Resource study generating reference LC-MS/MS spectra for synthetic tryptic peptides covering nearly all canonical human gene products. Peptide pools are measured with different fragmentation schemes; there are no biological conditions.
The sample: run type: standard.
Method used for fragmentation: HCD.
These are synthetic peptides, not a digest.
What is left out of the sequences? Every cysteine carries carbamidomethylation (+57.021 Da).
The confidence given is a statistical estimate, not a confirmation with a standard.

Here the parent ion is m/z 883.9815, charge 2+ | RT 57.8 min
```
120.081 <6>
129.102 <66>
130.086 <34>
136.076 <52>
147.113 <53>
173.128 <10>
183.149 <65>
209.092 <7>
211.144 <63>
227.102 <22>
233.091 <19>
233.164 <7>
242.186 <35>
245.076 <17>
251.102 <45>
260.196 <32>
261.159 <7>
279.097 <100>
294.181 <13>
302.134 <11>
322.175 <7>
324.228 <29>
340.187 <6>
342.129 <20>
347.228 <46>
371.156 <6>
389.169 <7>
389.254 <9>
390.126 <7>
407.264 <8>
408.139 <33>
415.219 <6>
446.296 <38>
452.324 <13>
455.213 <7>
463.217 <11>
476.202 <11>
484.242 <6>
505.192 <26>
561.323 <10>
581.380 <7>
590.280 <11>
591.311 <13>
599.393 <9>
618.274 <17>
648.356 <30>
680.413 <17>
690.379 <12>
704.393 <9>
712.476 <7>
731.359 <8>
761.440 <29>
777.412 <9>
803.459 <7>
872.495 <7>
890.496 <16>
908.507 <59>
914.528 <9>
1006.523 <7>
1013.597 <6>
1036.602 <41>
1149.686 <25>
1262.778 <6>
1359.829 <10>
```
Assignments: Imm-F at 120.08 | y1-H2O at 129.10 | y1-NH3 at 130.09 | Imm-Y at 136.08 | y1 at 147.11 | int PI-CO at 183.15 | int EP-H2O at 209.09 | int PI at 211.14 | int EP at 227.10 | int FL-CO at 233.16 | y2-H2O at 242.19 | int DE at 245.08 | a2 at 251.10 | y2 at 260.20 | int FL at 261.16 | b2 at 279.10 | int SDV at 302.13 | int EPI-H2O at 322.18 | int PIL at 324.23 | int EPI at 340.19 | int DEP at 342.13 | y3 at 347.23 | int SDVS at 389.17 | int LKF at 389.25 | b3-H2O at 390.13 | b3 at 408.14 | int LSDV at 415.22 | y4 at 446.30 | int PILK at 452.32 | int DEPI at 455.21 | int FLSD at 463.22 | b4 at 505.19 | y5 at 561.32 | a5 at 590.28 | int PILKF at 599.39 | b5 at 618.27 | y6 at 648.36 | y12++ at 680.41 | int PILKFL at 712.48 | b6 at 731.36 | y7 at 761.44 | y8-H2O at 890.50 | y8 at 908.51 | b8 at 1006.52 | y9 at 1036.60 | y10 at 1149.69 | y11 at 1262.78 | y12 at 1359.83
Call: YDEPILKFLSDVSLK (99%)
Mods: none | Formula: C83H131N17O25 | Monoisotopic mass: 1765.9502 Da | Error: -1.0 ppm